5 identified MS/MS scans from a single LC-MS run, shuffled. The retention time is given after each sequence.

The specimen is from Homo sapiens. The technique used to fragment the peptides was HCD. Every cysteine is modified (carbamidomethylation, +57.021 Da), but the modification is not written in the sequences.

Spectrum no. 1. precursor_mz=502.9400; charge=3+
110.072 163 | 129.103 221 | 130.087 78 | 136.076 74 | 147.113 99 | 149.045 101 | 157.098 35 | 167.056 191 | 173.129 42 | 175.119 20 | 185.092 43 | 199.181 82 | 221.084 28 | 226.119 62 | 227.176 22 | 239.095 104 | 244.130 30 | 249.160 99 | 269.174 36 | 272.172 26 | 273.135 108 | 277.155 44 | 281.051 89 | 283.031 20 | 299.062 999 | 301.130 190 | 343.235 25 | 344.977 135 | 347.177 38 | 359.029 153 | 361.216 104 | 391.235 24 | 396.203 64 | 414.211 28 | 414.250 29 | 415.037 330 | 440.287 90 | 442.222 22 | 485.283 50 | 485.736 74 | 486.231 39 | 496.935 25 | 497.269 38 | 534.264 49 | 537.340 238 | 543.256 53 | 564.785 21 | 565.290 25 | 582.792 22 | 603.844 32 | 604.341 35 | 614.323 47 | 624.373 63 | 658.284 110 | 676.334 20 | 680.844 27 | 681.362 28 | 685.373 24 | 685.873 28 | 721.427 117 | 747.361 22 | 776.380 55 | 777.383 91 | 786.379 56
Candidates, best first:
* HYLEDKPSPPPVK | 99%
Annotated peaks:
ion	m/z
imm(H)	110.072
y1-H2O	129.103
y1-NH3	130.087
imm(Y)	136.076
y1	147.113
y5++	269.174
a2	273.135
b2	301.130
y3	343.235
y7++	361.216
int. PPPV	391.235
b3-H2O	396.203
b3	414.211
y4	440.287
b7++	442.222
b8++	485.736
precursor-H2O+++	496.935
precursor-H2O+++ 13C	497.269
b9++	534.264
y5	537.340
b4	543.256
b10++	582.792
y11++	603.844
y11++ 13C	604.341
y6	624.373
b5	658.284
b12++	680.844
y12++	685.373
y12++ 13C	685.873
y7	721.427
b6	786.379
Recorded at 28.9 min

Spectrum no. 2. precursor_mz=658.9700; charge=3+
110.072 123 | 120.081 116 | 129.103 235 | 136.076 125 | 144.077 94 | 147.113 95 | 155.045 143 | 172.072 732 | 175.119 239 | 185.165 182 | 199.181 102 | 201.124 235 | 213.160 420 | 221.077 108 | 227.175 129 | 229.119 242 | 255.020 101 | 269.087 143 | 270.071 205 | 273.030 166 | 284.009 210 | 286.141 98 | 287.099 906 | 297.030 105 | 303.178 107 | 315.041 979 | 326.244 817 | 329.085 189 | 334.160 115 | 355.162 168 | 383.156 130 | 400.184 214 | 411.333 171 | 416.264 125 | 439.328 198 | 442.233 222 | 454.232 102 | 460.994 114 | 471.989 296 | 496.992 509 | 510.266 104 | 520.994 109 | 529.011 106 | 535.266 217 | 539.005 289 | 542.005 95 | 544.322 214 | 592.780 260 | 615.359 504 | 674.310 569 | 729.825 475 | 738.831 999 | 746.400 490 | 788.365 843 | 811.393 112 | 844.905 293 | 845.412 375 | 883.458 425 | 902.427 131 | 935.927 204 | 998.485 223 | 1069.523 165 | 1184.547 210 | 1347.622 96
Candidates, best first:
* NGDLVEYDADHMAQLQR | 99%
Annotated peaks:
ion	m/z
imm(H)	110.072
imm(Y)	136.076
a2	144.077
b2-NH3	155.045
b2	172.072
y1	175.119
int. LV-CO	185.165
int. DL-CO	201.124
int. LV	213.160
int. DL	229.119
b3-H2O	269.087
b3-NH3	270.071
int. GDL	286.141
b3	287.099
y2	303.178
b4-NH3	383.156
b4	400.184
y3	416.264
y7++	442.233
y9++	535.266
y4	544.322
y10++	592.780
y5	615.359
y11++	674.310
y12-H2O++	729.825
y12++	738.831
y6	746.400
y13++	788.365
y14++	844.905
y14++ 13C	845.412
y7	883.458
y15++	902.427
y8	998.485
y9	1069.523
y10	1184.547
y11	1347.622
Recorded at 44.2 min

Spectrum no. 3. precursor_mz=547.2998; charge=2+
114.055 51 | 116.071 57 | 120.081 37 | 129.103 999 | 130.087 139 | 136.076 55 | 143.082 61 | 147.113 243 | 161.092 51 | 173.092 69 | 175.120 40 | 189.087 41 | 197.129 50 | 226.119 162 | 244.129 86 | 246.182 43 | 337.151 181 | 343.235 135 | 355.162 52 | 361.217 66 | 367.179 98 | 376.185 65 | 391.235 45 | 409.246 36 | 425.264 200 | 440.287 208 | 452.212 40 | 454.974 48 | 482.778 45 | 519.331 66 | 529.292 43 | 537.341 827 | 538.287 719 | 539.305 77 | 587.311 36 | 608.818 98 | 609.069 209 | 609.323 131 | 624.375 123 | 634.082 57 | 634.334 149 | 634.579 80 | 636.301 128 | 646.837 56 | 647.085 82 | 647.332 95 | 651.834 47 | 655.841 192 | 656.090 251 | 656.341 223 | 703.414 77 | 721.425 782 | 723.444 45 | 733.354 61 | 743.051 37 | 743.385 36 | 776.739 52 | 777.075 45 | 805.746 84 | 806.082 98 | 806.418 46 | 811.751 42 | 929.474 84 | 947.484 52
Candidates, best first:
* EDKPSPPPVK | 99%
Annotated peaks:
ion	m/z
y1-H2O	129.103
y1-NH3	130.087
y1	147.113
int. PV	197.129
int. DK	244.129
y2	246.182
y3	343.235
b3-H2O	355.162
y7++	361.217
b7-H2O++	367.179
b7++	376.185
int. PPPV	391.235
y8++	425.264
y4	440.287
b4-H2O	452.212
y9++	482.778
y5	537.341
y6	624.375
b6-H2O	636.301
y7-H2O	703.414
y7	721.425
b7-H2O	733.354
b9-H2O	929.474
b9	947.484
Recorded at 33.5 min

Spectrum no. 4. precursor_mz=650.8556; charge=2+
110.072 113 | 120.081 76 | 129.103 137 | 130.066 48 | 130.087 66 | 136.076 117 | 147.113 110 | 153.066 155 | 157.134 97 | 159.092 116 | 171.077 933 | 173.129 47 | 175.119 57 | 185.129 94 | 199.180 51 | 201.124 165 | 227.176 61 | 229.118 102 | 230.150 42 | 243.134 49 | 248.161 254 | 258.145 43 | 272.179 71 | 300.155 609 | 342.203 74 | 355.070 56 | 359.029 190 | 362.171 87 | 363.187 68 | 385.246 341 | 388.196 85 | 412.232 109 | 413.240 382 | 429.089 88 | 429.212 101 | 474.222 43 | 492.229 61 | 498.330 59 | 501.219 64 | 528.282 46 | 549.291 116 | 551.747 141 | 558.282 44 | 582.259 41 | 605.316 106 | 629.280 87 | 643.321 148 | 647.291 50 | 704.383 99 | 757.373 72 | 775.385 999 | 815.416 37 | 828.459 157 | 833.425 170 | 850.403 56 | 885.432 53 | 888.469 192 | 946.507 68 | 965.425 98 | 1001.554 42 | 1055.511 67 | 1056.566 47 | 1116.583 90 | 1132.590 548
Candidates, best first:
* LADIIPEHHQK | 99%
Annotated peaks:
ion	m/z
imm(H)	110.072
y1-H2O	129.103
y1-NH3	130.087
y1	147.113
a2	157.134
b2	185.129
y2-NH3	258.145
b3	300.155
int. DII	342.203
a4	385.246
y6++	388.196
y3	412.232
b4	413.240
int. PEHH	501.219
y4	549.291
int. PEHHQ	629.280
y6-H2O	757.373
y6	775.385
y7	888.469
y8	1001.554
y9	1116.583
Recorded at 57.6 min

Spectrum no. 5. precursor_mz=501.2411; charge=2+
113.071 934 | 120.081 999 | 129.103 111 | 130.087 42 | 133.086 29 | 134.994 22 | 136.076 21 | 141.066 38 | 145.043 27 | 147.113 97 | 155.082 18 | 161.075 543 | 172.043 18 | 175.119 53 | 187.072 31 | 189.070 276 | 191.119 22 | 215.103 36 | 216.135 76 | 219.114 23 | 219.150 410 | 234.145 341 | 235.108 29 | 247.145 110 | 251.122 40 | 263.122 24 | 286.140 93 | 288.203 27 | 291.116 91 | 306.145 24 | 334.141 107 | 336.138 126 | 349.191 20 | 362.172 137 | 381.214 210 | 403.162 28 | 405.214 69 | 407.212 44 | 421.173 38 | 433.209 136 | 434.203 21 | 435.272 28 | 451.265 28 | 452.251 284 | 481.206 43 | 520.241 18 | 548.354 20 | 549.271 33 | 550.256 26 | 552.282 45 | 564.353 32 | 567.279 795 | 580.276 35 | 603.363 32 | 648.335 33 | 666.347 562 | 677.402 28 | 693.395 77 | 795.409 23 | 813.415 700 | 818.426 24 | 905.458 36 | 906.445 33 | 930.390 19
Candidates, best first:
* GMFVDAFSK | 99%
Annotated peaks:
ion	m/z
imm(F)	120.081
y1-H2O	129.103
y1-NH3	130.087
y1	147.113
a2	161.075
int. DA	187.072
b2	189.070
int. AF-CO	191.119
int. VD	215.103
y2-H2O	216.135
int. AF	219.114
int. FV-CO	219.150
y2	234.145
int. FS	235.108
int. FV	247.145
int. VDA	286.140
int. AFS	306.145
int. DAF	334.141
b3	336.138
int. FVD	362.172
y3	381.214
y7++	407.212
int. DAFS	421.173
int. FVDA	433.209
y4	452.251
y5-H2O	549.271
y5-NH3	550.256
y5	567.279
y6-H2O	648.335
y6	666.347
y7-H2O	795.409
y7	813.415
Recorded at 48.5 min